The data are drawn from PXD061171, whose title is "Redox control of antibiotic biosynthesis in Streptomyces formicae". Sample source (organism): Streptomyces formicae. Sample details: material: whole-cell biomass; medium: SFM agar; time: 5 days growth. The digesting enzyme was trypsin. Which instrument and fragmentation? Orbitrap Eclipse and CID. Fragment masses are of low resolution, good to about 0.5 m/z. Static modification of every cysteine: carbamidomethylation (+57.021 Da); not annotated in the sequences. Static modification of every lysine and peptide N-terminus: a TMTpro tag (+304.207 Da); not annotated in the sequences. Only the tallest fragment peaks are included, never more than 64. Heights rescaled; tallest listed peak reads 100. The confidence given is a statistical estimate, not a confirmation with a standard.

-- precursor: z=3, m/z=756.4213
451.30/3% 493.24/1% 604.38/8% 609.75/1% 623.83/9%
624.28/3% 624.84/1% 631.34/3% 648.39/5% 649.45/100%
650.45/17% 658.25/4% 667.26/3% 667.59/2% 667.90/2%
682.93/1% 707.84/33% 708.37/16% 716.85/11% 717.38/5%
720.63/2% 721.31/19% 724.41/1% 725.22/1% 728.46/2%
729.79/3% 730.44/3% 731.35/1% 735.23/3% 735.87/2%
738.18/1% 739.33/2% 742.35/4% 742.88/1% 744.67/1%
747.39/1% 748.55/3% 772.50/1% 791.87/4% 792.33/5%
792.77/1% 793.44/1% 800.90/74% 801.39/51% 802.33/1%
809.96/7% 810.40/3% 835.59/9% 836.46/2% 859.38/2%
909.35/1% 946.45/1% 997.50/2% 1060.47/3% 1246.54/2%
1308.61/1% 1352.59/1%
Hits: {"GELPASSGGWSVSVPTK": 0.99}
Mods: only the fixed ones; Elemental formula: C89[13C]14H165N21[15N]4O31; Bonds covered: 6 of 16; Organism: Streptomyces formicae; Specificity: one end was not made by the enzyme; Residues the ladder does not order: G1-G9, S13-V14, P15-T16
Assignments:
649.45: y3
800.90: b14-H2O++
707.84: b12-H2O++
650.45: y3 13C
716.85: b12++
835.59: y5
623.83: b10++
809.96: b14++
730.44: y4-H2O
1060.47: b9
451.30: y1
631.34: y3-H2O
836.46: y5 13C
667.59: b11++
731.35: y4-H2O 13C